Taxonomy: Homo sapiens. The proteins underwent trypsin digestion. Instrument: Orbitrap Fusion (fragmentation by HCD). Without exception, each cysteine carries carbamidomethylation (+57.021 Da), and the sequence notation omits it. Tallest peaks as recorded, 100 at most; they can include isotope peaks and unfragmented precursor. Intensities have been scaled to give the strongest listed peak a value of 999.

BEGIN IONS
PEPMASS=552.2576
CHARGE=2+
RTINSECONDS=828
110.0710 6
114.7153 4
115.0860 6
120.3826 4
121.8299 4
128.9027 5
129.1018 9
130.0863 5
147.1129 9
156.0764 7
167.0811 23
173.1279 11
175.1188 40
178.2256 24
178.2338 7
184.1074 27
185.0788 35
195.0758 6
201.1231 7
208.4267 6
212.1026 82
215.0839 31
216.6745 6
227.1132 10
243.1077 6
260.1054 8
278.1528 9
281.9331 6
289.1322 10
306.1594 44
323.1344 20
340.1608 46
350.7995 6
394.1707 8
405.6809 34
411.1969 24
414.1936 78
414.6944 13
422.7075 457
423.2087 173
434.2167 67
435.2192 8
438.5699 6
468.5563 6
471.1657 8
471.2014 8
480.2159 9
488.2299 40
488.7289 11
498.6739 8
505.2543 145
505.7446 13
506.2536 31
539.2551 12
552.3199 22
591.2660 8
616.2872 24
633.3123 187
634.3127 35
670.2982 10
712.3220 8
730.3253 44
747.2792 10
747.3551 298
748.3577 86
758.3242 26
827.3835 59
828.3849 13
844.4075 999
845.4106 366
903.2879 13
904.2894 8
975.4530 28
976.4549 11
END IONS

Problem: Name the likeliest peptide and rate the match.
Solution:
* GAMPNQAQMR: 99%

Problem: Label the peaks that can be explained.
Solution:
175.1188,y1
184.1074,internal PN-CO
212.1026,internal PN
243.1077,internal NQ
260.1054,b3
289.1322,y2-NH3
306.1594,y2
340.1608,internal PNQ
411.1969,internal PNQA
414.1936,y7-NH3^2
414.6944,y7-NH3^2 iso1
422.7075,y7^2
423.2087,y7^2 iso1
434.2167,y3
435.2192,y3 iso1
471.2014,b5
488.2299,y8^2
488.7289,y8^2 iso1
505.2543,y4
506.2536,y4 iso1
539.2551,internal PNQAQ
616.2872,y5-NH3
633.3123,y5
634.3127,y5 iso1
670.2982,b7
730.3253,y6-NH3
747.3551,y6
748.3577,y6 iso1
827.3835,y7-NH3
828.3849,y7-NH3 iso1
844.4075,y7
845.4106,y7 iso1
975.4530,y8
976.4549,y8 iso1